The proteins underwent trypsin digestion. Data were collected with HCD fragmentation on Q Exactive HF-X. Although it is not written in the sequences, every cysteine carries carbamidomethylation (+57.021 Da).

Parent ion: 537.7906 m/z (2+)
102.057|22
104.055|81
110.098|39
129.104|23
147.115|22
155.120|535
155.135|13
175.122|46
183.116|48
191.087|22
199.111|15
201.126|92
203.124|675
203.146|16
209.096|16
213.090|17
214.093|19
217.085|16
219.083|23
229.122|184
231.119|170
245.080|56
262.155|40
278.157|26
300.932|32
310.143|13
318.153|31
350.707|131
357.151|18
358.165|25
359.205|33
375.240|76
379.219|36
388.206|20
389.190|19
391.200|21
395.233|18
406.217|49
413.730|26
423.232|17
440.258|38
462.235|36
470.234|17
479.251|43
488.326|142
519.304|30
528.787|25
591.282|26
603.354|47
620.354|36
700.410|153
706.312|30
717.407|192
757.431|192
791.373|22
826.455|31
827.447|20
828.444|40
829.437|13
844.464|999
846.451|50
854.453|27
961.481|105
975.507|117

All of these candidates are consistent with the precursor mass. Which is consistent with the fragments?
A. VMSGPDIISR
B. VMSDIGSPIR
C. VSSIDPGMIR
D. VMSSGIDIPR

VMSGPDIISR, option A. b and y ion matches: 13 for A, 7 for B, 2 for C and 7 for D.

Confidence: confident
Fragment ions:
m/z 175.12: y1
m/z 262.16: y2
m/z 375.24: y3
m/z 488.33: y4
m/z 603.35: y5
m/z 700.41: y6
m/z 350.71: y6(2+)
m/z 757.43: y7
m/z 379.22: y7(2+)
m/z 844.46: y8
m/z 975.51: y9
m/z 231.12: b2
m/z 318.15: b3
m/z 826.46: y8-18
m/z 413.73: y8-18(2+)
m/z 479.25: y9-18(2+)
m/z 203.12: a2
m/z 528.79: precursor-18(2+)
m/z 183.12: internal IS-18
m/z 191.09: internal MS-28
m/z 201.13: internal IS
m/z 213.09: internal PD
m/z 219.08: internal MS
m/z 104.06: Imm-M
Another precursor seems to contribute: IDEPTLQMK/2 at m/z 537.79, with y1 147.12, b2 229.12, y2 278.16, b3 358.17, y3 406.22, y4 519.30, y5 620.35, y6 717.41, y7 846.45, y8 961.48